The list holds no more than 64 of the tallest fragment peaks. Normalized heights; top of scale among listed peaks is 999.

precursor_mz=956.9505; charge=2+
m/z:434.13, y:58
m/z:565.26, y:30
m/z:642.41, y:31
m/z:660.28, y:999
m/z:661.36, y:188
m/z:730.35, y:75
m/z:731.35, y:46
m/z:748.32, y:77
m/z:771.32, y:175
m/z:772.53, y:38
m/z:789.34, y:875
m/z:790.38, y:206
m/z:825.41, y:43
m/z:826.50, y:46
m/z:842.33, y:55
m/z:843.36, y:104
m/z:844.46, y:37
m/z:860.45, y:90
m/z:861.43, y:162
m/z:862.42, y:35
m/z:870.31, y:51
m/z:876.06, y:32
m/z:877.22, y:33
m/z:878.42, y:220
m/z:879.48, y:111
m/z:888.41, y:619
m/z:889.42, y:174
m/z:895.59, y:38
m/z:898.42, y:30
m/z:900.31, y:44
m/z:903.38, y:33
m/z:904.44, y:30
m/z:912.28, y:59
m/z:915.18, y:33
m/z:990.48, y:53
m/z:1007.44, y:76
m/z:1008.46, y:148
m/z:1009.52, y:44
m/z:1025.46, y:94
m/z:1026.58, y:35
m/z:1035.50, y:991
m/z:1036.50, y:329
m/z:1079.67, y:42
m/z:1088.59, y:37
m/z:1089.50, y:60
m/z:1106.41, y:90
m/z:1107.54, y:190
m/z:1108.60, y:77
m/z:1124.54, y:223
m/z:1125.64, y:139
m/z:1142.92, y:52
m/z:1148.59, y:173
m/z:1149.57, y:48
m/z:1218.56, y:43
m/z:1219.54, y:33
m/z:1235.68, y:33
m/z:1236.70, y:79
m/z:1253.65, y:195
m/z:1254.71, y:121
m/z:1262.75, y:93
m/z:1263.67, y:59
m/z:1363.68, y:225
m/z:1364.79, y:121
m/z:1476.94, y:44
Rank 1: SSDFITNLFVEPEGSDR
How sure: 0.99
Modifications: none; Elemental formula: C83H125N21O31; Theoretical neutral mass: 1911.8850 Da; Mass error: +0.7 ppm; Share of listed intensity explained: 85%; Cleavage: one end was not made by the enzyme; Stretches of unproven order: S1-I5, P12-E13, G14-R17
Peak annotations: 434.13 -> y4 | 660.28 -> y6 | 661.36 -> y6 isotope | 748.32 -> b7-NH3 | 771.32 -> y7-H2O | 789.34 -> y7 | 790.38 -> y7 isotope | 860.45 -> b8-H2O | 861.43 -> b8-NH3 | 862.42 -> b8-NH3 isotope | 878.42 -> b8 | 879.48 -> b8 isotope | 888.41 -> y8 | 889.42 -> y8 isotope | 1007.44 -> b9-H2O | 1008.46 -> b9-NH3 | 1009.52 -> b9-NH3 isotope | 1025.46 -> b9 | 1026.58 -> b9 isotope | 1035.50 -> y9 | 1036.50 -> y9 isotope | 1107.54 -> b10-NH3 | 1108.60 -> b10-NH3 isotope | 1124.54 -> b10 | 1125.64 -> b10 isotope | 1148.59 -> y10 | 1149.57 -> y10 isotope | 1235.68 -> b11-H2O | 1236.70 -> b11-NH3 | 1253.65 -> b11 | 1254.71 -> b11 isotope | 1262.75 -> y11 | 1263.67 -> y11 isotope | 1363.68 -> y12 | 1364.79 -> y12 isotope

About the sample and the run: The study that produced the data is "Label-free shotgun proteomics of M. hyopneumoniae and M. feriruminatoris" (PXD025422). The study covers Mesomycoplasma hyopneumoniae 232 and Mycoplasma feriruminatoris. The sample: strain: 232; material: cells; medium: Hayflick medium without glucose with 0.5% sodium pyruvate; time: 48 h growth. The proteins had been digested by trypsin. Setup: LTQ Orbitrap Velos, CID. Low-resolution MS/MS; allow 0.5 m/z on fragment masses.